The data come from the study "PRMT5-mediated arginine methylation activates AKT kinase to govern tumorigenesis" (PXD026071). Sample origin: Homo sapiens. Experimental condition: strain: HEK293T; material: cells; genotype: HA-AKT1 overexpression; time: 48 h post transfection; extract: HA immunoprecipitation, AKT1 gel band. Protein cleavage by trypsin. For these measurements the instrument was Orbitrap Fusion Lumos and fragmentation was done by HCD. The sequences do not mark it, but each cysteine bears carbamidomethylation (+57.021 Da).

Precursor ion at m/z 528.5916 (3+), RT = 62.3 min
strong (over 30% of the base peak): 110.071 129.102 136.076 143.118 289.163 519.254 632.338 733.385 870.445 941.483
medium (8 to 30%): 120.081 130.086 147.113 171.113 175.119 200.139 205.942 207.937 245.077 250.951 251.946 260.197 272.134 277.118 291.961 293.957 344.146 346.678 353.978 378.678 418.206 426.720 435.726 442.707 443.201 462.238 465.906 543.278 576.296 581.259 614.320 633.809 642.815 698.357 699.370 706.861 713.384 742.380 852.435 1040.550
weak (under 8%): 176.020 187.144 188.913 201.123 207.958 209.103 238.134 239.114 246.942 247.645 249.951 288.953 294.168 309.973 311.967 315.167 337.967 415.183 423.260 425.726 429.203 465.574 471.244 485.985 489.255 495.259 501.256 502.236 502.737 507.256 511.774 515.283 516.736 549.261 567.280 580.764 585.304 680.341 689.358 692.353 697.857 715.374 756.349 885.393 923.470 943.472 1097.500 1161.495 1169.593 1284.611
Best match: HRVTM[Oxidation]N[Deamidated]EFEYLK
Match probability: 0.85
Next best: none
Calculated monoisotopic mass: 1582.7450 Da; Share of listed intensity explained: 28%; Bond coverage: 8 of 11; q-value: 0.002; From protein: RAC-alpha serine/threonine-protein kinase (AKT1, P31749); Protein positions: 143-154; Observed mass: 1582.753 Da
Fragment assignments:
m/z 129.102: y1-H2O
m/z 110.071: immonium H
m/z 136.076: immonium Y
m/z 147.113: y1
m/z 130.086: y1-NH3
m/z 443.201: b7++
m/z 581.259: b9++
m/z 120.081: immonium F
m/z 378.678: b6++
m/z 699.370: y5
m/z 260.197: y2
m/z 516.736: b8++
m/z 1161.495: b9
m/z 423.260: y3
m/z 885.393: b7
m/z 294.168: b2
m/z 692.353: b6-CH4SO
m/z 507.256: p-CH4SO+++
m/z 247.645: b4++
m/z 1097.500: b9-CH4SO
m/z 756.349: b6